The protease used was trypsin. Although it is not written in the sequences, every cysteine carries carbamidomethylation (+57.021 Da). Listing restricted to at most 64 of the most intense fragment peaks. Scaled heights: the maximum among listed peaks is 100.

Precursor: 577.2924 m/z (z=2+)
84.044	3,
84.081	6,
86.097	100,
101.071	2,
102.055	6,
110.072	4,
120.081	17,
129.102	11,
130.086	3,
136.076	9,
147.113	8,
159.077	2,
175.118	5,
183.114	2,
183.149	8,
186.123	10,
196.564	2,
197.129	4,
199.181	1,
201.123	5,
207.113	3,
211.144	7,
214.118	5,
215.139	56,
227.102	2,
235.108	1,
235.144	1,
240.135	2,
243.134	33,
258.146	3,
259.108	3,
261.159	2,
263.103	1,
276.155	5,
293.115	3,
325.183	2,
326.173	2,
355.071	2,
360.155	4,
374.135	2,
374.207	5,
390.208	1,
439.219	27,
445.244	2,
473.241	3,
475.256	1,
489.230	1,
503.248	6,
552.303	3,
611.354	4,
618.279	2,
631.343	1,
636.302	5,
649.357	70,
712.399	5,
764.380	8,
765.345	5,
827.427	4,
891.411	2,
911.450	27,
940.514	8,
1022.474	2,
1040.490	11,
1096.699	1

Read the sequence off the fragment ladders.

The neutral mass is 1152.570 Da for the 2+ precursor at m/z 577.2924.

y series read C-terminus first; origin at water plus a proton (19.018):
y1 147.113: +128.095 = K
y2 276.155: +129.042 = E
y3 439.219: +163.064 = Y
y4 552.303: +113.084 = L/I
y5 649.357: +97.054 = P
y6 764.380: +115.023 = D
y7 911.450: +147.070 = F
y8 1040.490: +129.040 = E
Subtract the last y ion from the whole peptide (MH+): 113.09 = L/I

Assigned peptide IEFDPIYEK, theoretical mass 1152.570 Da. The ladders do not distinguish L from I.

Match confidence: 0.99
Fragment annotation:
y1 +K	147.113
y2 +E	276.155
y3 +Y	439.219
y4 +I	552.303
y5 +P	649.357
y5 2+	325.183
y6 +D	764.380
y7 +F	911.450
y8 +E	1040.490
b2 +IE	243.134
y1-H2O	129.102
y1-NH3	130.086
y2-H2O	258.146
y5-H2O	631.343
y8-H2O	1022.474
a2	215.139
int PI-CO	183.149
int PI	211.144
int FD-CO	235.108
int FD	263.103
int YE	293.115
int DPI	326.173
int FDP	360.155
int PIY	374.207
int FDPI	473.241
int PIYE	503.248
E-H2O immonium	84.044
K-NH3 immonium	84.081
L/I immonium	86.097
E immonium	102.055
F immonium	120.081
Y immonium	136.076